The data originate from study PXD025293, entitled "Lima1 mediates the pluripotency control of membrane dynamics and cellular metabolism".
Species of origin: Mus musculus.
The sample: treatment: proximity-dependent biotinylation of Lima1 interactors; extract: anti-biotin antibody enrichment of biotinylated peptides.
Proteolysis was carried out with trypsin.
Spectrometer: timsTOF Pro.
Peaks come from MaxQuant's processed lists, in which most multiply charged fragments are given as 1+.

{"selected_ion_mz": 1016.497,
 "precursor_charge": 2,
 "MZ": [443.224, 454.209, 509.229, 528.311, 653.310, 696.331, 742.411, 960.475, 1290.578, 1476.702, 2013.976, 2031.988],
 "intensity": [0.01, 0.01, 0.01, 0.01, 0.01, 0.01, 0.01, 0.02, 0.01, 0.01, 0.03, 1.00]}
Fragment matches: 2031.988: parent, 653.310: y5, 454.209: y3, 742.411: b8, 1290.578: y11, 1476.702: y13
Putative peptide: ISNAAVSVNDHSALAQFC(cam)K
Match confidence: 60%
Other possibilities: anything else 40%